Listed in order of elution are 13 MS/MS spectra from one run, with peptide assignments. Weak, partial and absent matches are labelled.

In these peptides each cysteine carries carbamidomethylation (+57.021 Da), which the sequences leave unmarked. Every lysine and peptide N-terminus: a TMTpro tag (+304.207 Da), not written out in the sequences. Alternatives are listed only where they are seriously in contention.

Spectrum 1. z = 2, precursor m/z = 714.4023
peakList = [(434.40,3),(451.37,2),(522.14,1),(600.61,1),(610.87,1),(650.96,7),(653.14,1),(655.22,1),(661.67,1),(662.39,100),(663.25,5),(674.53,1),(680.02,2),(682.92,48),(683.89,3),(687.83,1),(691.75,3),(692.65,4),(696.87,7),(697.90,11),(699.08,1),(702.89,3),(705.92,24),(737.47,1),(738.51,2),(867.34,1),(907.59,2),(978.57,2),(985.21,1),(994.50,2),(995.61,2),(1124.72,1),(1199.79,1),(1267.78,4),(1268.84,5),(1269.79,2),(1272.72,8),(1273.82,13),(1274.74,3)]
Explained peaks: none
Proposed sequence: EGAESGAAK [0.90]
Bond coverage: 0 of 8 | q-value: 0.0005

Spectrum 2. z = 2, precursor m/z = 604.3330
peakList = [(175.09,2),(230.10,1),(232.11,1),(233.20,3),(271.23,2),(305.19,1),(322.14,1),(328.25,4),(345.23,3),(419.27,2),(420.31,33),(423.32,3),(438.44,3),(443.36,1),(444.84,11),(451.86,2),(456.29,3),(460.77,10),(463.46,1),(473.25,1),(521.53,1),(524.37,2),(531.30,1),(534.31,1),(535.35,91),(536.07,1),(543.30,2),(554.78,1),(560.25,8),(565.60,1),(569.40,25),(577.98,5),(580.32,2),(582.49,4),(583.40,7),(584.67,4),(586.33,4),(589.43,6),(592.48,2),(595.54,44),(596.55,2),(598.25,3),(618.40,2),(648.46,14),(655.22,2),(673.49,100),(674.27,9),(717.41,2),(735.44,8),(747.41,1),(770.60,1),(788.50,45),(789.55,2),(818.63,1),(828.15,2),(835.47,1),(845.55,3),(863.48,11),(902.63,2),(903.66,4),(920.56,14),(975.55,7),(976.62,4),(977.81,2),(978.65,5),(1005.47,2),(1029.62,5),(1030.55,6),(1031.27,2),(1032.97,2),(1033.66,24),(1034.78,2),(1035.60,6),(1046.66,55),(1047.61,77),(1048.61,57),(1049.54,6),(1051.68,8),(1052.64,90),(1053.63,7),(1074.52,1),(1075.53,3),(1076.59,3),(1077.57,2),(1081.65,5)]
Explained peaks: 271.23 (y2-NH3) | 345.23 (y3) | 420.31 (b1) | 456.29 (y4-NH3) | 535.35 (b2) | 595.54 (precursor-H2O^2) | 648.46 (b3) | 673.49 (y6) | 717.41 (b4-H2O) | 735.44 (b4) | 788.50 (y7) | 789.55 (y7 isotope) | 845.55 (b5-H2O) | 863.48 (b5) | 903.66 (b6-NH3) | 920.56 (b6) | 1033.66 (b7) | 1034.78 (b7 isotope)
Proposed sequence: DDISQGLR [0.99]
Bond coverage: 7 of 7 | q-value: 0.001

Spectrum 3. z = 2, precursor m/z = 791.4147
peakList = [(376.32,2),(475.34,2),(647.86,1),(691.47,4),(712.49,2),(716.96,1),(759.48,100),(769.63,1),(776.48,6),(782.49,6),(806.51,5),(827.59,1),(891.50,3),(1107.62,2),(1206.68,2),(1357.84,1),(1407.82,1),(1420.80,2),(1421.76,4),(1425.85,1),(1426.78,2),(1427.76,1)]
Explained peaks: 376.32 (b1) | 475.34 (b2) | 691.47 (b4) | 759.48 (y7-NH3) | 776.48 (y7) | 782.49 (precursor-H2O^2) | 806.51 (b5) | 891.50 (y8) | 1107.62 (y10) | 1407.82 (b11)
Proposed sequence: AVTDDAAM(ox)QALR [0.90]
Bond coverage: 5 of 11 | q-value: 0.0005

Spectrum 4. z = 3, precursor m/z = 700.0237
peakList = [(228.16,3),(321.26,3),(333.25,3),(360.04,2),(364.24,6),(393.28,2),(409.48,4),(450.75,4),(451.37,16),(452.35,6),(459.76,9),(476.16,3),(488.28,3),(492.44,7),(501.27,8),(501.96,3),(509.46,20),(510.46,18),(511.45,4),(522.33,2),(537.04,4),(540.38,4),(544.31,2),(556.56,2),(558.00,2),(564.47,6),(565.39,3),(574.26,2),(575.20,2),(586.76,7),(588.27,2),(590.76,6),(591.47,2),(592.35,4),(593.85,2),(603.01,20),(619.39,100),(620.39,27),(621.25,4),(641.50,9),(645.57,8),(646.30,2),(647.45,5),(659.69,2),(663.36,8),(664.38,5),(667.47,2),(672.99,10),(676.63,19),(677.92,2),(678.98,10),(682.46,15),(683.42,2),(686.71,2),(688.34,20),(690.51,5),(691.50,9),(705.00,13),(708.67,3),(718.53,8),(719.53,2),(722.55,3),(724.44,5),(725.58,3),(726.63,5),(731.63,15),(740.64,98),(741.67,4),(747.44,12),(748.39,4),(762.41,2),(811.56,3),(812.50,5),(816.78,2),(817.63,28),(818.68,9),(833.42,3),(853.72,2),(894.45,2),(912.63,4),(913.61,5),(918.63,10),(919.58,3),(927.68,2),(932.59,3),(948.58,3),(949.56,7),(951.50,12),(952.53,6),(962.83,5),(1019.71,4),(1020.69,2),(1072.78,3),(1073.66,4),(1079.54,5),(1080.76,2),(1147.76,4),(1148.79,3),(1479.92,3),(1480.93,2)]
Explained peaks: 459.76 (b7^2) | 488.28 (y4-H2O) | 540.38 (y10^2) | 590.76 (y11^2) | 603.01 (b10^2) | 641.50 (y12^2) | 647.45 (b4) | 676.63 (b11^2) | 705.00 (b12^2) | 718.53 (b5) | 719.53 (b5 isotope) | 726.63 (y14^2) | 747.44 (y7) | 812.50 (y16^2) | 817.63 (b6) | 818.68 (b6 isotope) | 894.45 (y8) | 918.63 (b7) | 919.58 (b7 isotope) | 951.50 (y9) | 952.53 (y9 isotope) | 1019.71 (b8) | 1020.69 (b8 isotope) | 1079.54 (y10) | 1147.76 (b9) | 1148.79 (b9 isotope)
Proposed sequence: LGTAAVTTQGM(ox)GSPEMAR [0.75]; alternatively LGTAAVTTQGMGSPEM(ox)AR [0.25]
The fragments leave the site open.

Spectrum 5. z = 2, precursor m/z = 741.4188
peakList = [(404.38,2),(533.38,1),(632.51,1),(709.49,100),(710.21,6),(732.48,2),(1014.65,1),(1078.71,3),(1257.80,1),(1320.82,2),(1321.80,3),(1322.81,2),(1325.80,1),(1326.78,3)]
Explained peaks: 404.38 (b1) | 533.38 (b2) | 632.51 (b3) | 732.48 (precursor-H2O^2) | 1078.71 (y10)
Proposed sequence: VEVVM(ox)TGGTLR [0.90]
Bond coverage: 3 of 10 | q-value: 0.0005

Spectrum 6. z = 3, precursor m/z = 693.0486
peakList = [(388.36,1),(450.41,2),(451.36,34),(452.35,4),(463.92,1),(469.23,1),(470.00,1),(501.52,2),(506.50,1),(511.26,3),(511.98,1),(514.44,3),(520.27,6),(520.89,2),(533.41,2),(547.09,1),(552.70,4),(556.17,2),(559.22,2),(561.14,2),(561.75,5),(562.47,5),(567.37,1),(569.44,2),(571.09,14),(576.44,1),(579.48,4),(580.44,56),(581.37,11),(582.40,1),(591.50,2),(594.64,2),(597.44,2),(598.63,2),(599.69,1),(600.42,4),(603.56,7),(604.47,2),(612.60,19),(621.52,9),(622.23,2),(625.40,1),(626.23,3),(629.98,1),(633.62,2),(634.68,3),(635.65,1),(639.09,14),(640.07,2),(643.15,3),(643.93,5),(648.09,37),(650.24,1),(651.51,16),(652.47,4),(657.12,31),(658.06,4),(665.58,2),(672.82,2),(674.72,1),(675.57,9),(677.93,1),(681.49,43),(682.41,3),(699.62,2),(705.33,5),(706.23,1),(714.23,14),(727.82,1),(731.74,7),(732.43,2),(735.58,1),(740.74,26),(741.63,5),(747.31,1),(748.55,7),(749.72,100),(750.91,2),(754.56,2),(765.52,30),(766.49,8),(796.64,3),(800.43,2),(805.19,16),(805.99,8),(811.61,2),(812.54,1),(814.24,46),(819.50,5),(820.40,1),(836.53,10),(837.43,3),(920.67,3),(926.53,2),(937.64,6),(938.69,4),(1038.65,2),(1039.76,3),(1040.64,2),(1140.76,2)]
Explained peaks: 451.36 (y1) | 452.35 (y1 isotope) | 571.09 (b7^2) | 580.44 (y2) | 581.37 (y2 isotope) | 612.60 (b8-H2O^2) | 621.52 (b8^2) | 648.09 (b9-H2O^2) | 651.51 (y3) | 652.47 (y3 isotope) | 657.12 (b9^2) | 714.23 (b10^2) | 740.74 (b11-H2O^2) | 749.72 (b11^2) | 765.52 (y4) | 766.49 (y4 isotope) | 805.19 (b12-H2O^2) | 814.24 (b12^2) | 819.50 (y5-NH3) | 820.40 (y5-NH3 isotope) | 836.53 (y5) | 837.43 (y5 isotope) | 937.64 (y6) | 938.69 (y6 isotope) | 1038.65 (y7) | 1039.76 (b6) | 1040.64 (b6 isotope)
Proposed sequence: TYEIDLTTANAEK [0.99]
Bond coverage: 7 of 12 | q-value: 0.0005

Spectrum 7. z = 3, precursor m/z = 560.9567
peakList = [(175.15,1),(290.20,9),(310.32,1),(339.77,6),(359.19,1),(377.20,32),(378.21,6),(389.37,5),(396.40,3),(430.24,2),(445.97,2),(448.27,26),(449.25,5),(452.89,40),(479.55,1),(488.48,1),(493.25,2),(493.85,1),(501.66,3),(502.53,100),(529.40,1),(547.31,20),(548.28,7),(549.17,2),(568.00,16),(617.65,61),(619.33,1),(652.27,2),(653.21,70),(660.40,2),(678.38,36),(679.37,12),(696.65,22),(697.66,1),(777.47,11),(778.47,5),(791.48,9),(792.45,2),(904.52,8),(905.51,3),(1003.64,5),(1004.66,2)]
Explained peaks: 175.15 (y1) | 290.20 (y2) | 339.77 (y6^2) | 377.20 (y3) | 378.21 (y3 isotope) | 389.37 (y7^2) | 396.40 (b5^2) | 448.27 (y4) | 449.25 (y4 isotope) | 452.89 (b6^2) | 502.53 (b7^2) | 547.31 (y5) | 568.00 (b8^2) | 617.65 (b9^2) | 653.21 (b10^2) | 660.40 (y6-H2O) | 678.38 (y6) | 679.37 (y6 isotope) | 696.65 (b11^2) | 777.47 (y7) | 778.47 (y7 isotope) | 791.48 (b5) | 792.45 (b5 isotope) | 904.52 (b6) | 905.51 (b6 isotope) | 1003.64 (b7) | 1004.66 (b7 isotope)
Proposed sequence: NEAGDLVMVASDR [0.99]
Bond coverage: 8 of 12 | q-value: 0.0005

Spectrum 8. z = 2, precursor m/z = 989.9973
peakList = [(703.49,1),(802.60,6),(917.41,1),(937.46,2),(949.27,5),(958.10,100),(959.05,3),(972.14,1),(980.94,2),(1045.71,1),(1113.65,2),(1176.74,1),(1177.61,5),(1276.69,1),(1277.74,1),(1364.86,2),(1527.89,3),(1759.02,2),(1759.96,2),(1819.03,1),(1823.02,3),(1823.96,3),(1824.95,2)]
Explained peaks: 703.49 (y6) | 802.60 (y7) | 1177.61 (b7) | 1276.69 (b8) | 1527.89 (y13)
Proposed sequence: M(ox)YSTMQDVQLTVSR [0.90]
Bond coverage: 3 of 13 | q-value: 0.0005

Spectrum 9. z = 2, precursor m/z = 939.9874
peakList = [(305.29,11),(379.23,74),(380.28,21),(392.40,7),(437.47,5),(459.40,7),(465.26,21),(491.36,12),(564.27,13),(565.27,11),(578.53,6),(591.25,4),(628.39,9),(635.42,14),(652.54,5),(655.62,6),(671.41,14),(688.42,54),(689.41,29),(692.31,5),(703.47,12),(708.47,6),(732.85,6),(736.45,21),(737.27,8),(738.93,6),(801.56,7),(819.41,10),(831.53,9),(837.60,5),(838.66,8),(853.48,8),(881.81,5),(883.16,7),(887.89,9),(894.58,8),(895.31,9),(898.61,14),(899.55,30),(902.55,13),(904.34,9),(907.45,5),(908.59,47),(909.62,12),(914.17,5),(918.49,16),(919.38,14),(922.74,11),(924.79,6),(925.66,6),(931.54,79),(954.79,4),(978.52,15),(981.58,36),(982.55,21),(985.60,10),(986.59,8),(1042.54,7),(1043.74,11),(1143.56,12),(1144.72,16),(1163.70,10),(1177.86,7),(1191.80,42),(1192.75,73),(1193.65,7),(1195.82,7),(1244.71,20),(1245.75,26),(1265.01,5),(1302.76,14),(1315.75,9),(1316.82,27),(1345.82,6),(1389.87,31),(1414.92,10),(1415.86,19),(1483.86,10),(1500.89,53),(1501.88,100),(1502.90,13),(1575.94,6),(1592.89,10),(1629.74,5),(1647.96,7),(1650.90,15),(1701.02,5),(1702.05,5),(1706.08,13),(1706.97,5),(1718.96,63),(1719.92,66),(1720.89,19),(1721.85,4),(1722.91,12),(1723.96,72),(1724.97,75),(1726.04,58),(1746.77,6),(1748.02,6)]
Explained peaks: 305.29 (y2-NH3) | 379.23 (y3) | 380.28 (y3 isotope) | 392.40 (y7-H2O^2) | 465.26 (b1) | 564.27 (b2) | 591.25 (y5) | 635.42 (b3) | 671.41 (y6-NH3) | 688.42 (y6) | 689.41 (y6 isotope) | 708.47 (a4) | 736.45 (b4) | 737.27 (b4 isotope) | 801.56 (y7) | 819.41 (b5-H2O) | 837.60 (b5) | 894.58 (b6) | 898.61 (y8) | 981.58 (b7) | 982.55 (b7 isotope) | 985.60 (y9) | 1042.54 (y10) | 1143.56 (y11) | 1163.70 (a9) | 1191.80 (b9) | 1244.71 (y12) | 1315.75 (y13) | 1414.92 (y14) | 1500.89 (b12)
Proposed sequence: CVATTGSPLPPDGFR [0.99]
Bond coverage: 11 of 14 | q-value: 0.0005

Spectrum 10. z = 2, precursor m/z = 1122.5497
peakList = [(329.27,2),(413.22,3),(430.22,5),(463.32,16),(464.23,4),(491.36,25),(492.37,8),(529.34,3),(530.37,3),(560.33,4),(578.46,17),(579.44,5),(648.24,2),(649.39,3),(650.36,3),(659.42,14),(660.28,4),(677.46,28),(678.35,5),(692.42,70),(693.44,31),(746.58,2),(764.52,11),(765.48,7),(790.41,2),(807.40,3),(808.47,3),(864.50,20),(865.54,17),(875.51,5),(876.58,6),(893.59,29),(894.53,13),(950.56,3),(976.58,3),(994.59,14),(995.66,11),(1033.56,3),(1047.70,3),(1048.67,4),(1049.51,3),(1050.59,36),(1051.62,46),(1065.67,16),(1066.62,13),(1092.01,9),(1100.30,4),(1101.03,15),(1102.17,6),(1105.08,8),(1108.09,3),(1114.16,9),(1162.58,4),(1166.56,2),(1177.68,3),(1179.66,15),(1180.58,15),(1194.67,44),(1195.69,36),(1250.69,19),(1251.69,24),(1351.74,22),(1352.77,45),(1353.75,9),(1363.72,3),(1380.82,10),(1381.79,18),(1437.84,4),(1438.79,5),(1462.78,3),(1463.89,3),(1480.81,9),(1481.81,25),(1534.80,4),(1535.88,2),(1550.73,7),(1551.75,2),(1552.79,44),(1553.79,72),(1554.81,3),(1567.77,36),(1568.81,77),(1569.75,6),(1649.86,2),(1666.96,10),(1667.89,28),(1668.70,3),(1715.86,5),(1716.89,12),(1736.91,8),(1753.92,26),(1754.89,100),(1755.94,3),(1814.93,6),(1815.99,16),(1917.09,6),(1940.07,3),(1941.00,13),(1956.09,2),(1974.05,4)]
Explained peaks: 329.27 (y3) | 413.22 (y4-NH3) | 430.22 (y4) | 463.32 (a1) | 491.36 (b1) | 492.37 (b1 isotope) | 529.34 (y5) | 560.33 (b2-H2O) | 578.46 (b2) | 579.44 (b2 isotope) | 649.39 (a3) | 659.42 (b3-H2O) | 660.28 (b3-H2O isotope) | 677.46 (b3) | 678.35 (b3 isotope) | 692.42 (y6) | 693.44 (y6 isotope) | 746.58 (b4-H2O) | 764.52 (b4) | 765.48 (b4 isotope) | 790.41 (y7-NH3) | 807.40 (y7) | 864.50 (y8) | 875.51 (b5-H2O) | 893.59 (b5) | 894.53 (b5 isotope) | 976.58 (b6-H2O) | 994.59 (b6) | 1033.56 (y9-NH3) | 1047.70 (b7-H2O) | 1050.59 (y9) | 1065.67 (b7) | 1066.62 (b7 isotope) | 1162.58 (y10-NH3) | 1177.68 (b8-NH3) | 1179.66 (y10) | 1194.67 (b8) | 1195.69 (b8 isotope) | 1250.69 (y11) | 1351.74 (y12) | 1352.77 (a9) | 1363.72 (b9-NH3) | 1380.82 (b9) | 1437.84 (b10) | 1438.79 (b10 isotope) | 1462.78 (y13-H2O) | 1480.81 (y13) | 1534.80 (b11-H2O) | 1535.88 (b11-H2O isotope) | 1550.73 (y14-NH3) | 1551.75 (y14-NH3 isotope) | 1552.79 (b11) | 1567.77 (y14) | 1649.86 (y15-NH3) | 1666.96 (y15) | 1715.86 (b12) | 1736.91 (y16-NH3) | 1753.92 (y16) | 1814.93 (b13)
Proposed sequence: WSVSETAEWGDYVTGPR [0.99]
Bond coverage: 14 of 16 | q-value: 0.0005

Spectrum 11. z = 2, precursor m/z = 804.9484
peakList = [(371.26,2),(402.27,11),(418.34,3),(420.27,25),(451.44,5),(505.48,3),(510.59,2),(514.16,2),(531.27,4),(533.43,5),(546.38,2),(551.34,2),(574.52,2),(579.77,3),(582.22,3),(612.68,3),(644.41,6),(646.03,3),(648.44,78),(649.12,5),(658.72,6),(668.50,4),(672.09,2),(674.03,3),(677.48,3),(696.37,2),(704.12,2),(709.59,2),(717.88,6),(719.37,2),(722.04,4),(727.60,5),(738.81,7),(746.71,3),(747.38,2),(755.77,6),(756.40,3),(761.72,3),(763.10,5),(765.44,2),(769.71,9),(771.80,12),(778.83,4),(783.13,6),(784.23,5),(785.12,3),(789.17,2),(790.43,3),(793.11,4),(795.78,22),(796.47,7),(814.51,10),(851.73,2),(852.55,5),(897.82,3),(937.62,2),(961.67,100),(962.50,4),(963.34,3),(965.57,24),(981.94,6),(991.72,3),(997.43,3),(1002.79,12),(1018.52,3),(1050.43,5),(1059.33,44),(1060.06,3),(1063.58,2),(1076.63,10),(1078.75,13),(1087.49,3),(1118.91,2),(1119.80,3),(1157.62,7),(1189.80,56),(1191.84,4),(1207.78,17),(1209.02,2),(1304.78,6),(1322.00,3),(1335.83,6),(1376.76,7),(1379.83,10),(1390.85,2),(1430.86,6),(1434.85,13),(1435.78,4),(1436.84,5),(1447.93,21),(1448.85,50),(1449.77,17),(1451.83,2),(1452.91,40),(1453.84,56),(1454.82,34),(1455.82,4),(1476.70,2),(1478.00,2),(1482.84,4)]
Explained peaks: 402.27 (y3) | 420.27 (b1) | 505.48 (a2) | 531.27 (y4) | 533.43 (b2) | 644.41 (y5) | 648.44 (b3) | 795.78 (precursor-H2O^2) | 814.51 (y7) | 852.55 (b5) | 937.62 (a6) | 961.67 (y8) | 962.50 (y8 isotope) | 965.57 (b6) | 1076.63 (y9) | 1078.75 (b7) | 1189.80 (y10) | 1207.78 (b8) | 1335.83 (b9) | 1434.85 (b10) | 1435.78 (b10 isotope)
Proposed sequence: DLDFGLIEQVR [0.99]
Bond coverage: 10 of 10 | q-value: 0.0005

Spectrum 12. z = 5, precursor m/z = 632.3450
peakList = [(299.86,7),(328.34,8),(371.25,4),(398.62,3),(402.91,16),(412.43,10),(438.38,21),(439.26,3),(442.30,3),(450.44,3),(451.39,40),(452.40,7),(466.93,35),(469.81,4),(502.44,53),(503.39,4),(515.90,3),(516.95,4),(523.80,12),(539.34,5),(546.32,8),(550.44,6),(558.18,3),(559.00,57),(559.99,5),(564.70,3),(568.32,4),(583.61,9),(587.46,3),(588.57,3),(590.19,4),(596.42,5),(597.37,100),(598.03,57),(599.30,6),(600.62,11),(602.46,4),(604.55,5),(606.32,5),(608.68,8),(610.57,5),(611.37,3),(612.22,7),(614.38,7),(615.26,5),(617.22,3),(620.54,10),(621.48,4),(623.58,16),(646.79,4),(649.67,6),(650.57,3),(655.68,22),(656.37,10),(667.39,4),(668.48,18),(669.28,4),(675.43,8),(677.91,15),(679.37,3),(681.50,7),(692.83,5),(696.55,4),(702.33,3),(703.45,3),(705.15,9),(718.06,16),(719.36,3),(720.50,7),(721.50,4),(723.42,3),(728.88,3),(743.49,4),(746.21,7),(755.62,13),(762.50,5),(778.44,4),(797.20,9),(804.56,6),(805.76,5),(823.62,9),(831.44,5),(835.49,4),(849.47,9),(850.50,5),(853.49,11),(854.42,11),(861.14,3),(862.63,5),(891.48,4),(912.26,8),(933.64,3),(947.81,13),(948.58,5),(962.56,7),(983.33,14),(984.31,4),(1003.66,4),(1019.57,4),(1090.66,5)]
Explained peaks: 328.34 (y3^2) | 402.91 (b5^2) | 412.43 (y5^2) | 438.38 (b6^2) | 451.39 (y1) | 452.40 (y1 isotope) | 466.93 (b7^2) | 502.44 (b8^2) | 546.32 (b3) | 559.00 (b9^2) | 597.37 (y9^2) | 623.58 (b10^2) | 655.68 (y3) | 668.48 (y11^2) | 675.43 (b4) | 705.15 (b11^2) | 718.06 (y12^2) | 755.62 (b12^2) | 797.20 (b13-H2O^2) | 804.56 (b5) | 823.62 (y5) | 853.49 (b14-H2O^2) | 912.26 (b15^2) | 947.81 (b16^2) | 983.33 (b17^2) | 1003.66 (b8)
Proposed sequence: GALEEAGALEYTTIVAAPASDPAGFK [0.90]
Bond coverage: 17 of 25 | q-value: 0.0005

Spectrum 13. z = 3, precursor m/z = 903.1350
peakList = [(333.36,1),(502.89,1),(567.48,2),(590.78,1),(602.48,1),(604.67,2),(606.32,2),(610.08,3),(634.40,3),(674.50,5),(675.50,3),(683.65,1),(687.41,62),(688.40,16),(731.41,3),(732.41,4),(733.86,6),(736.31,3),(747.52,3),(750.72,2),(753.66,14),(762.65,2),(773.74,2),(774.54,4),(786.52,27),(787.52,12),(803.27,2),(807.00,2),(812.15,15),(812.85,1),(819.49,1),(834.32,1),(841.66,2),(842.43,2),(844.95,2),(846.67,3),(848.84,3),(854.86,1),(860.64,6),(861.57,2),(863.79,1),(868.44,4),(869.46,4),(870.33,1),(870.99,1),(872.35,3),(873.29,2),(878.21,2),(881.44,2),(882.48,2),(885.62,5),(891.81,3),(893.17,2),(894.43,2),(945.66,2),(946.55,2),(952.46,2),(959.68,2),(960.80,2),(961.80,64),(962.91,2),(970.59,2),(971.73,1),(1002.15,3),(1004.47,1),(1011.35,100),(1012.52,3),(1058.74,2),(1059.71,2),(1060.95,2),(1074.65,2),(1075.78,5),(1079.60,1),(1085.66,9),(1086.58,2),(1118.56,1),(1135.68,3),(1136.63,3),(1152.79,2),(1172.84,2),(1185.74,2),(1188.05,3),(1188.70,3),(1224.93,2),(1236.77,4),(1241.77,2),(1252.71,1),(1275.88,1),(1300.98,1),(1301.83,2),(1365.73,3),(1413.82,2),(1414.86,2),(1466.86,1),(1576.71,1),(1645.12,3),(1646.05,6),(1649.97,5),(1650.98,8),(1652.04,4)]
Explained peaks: 687.41 (y6) | 688.40 (y6 isotope) | 733.86 (b11^2) | 753.66 (b12-H2O^2) | 762.65 (b12^2) | 774.54 (b5) | 786.52 (y7) | 787.52 (y7 isotope) | 812.15 (b13^2) | 860.64 (b14-H2O^2) | 869.46 (b14^2) | 885.62 (b6-H2O) | 961.80 (b16^2) | 970.59 (y9) | 971.73 (y9 isotope) | 1002.15 (b17-H2O^2) | 1011.35 (b17^2) | 1059.71 (b18^2) | 1085.66 (y10) | 1086.58 (y10 isotope) | 1135.68 (b8) | 1136.63 (b8 isotope) | 1236.77 (b9) | 1241.77 (y12) | 1365.73 (b10)
Proposed sequence: GELAVETMTETGVDAIVPWAASR [0.99]
Bond coverage: 11 of 22 | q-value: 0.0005

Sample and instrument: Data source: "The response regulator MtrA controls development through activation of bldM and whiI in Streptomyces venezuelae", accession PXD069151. Sample organism: Streptomyces venezuelae. Conditions of this sample: strain: NRRL B-65442; material: mycelium from agar colonies; time: 5 days; mixed channels: wild type and mtrA deletion, each on MYM agar and R2YE agar; genome: NZ_CP018074.1. The digestion used trypsin. The instrument in this experiment was Orbitrap Eclipse; ions were fragmented by CID. Fragments were measured at unit resolution, so match them within 0.5 m/z.